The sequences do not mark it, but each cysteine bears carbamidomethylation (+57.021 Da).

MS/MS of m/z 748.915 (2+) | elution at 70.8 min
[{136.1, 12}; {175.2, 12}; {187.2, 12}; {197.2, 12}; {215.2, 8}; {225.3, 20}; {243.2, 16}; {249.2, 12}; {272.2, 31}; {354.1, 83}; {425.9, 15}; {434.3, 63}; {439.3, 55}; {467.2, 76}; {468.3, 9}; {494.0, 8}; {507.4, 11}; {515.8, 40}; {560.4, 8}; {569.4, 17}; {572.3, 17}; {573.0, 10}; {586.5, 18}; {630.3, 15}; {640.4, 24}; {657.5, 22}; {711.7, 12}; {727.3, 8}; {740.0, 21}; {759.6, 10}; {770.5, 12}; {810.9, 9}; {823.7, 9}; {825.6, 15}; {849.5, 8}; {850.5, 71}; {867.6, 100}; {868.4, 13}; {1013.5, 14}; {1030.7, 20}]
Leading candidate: [Gln->pyro-Glu]-QIEIYPIAGTRPR (0.98)
PTMs: cyclisation to pyroglutamate on the N-terminus; Monoisotopic mass: 1495.8147 Da; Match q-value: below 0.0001; Measured neutral mass: 1495.815 Da; Order not shown by the fragments: Q1-I2, G9-R11
Matched peaks:
[{136.1, 12} "immonium Y"; {175.2, 12} "y1"; {187.2, 12} "n/a"; {197.2, 12} "a2"; {215.2, 8} "n/a"; {225.3, 20} "b2"; {243.2, 16} "n/a"; {249.2, 12} "n/a"; {272.2, 31} "y2"; {354.1, 83} "b3"; {425.9, 15} "n/a"; {434.3, 63} "y8++"; {439.3, 55} "a4"; {467.2, 76} "b4"; {468.3, 9} "b4 isotope"; {494.0, 8} "n/a"; {507.4, 11} "n/a"; {515.8, 40} "y9++"; {560.4, 8} "n/a"; {569.4, 17} "y5-NH3"; {572.3, 17} "y10++"; {573.0, 10} "n/a"; {586.5, 18} "y5"; {630.3, 15} "b5"; {640.4, 24} "y6-NH3"; {657.5, 22} "y6"; {711.7, 12} "n/a"; {727.3, 8} "b6"; {740.0, 21} "precursor-H2O++"; {759.6, 10} "n/a"; {770.5, 12} "y7"; {810.9, 9} "n/a"; {823.7, 9} "n/a"; {825.6, 15} "n/a"; {849.5, 8} "y8-H2O"; {850.5, 71} "y8-NH3"; {867.6, 100} "y8"; {868.4, 13} "y8 isotope"; {1013.5, 14} "n/a"; {1030.7, 20} "y9"]

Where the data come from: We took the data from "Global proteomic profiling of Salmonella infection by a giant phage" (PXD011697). Organism(s): Salmonella phage SPN3US. Recorded for this sample: material: cells; medium: M9CA medium with glucose. The digest was prepared with trypsin. Tandem mass spectra were obtained on Orbitrap Fusion Lumos. Fragments were measured at unit resolution, so match them within 0.5 m/z.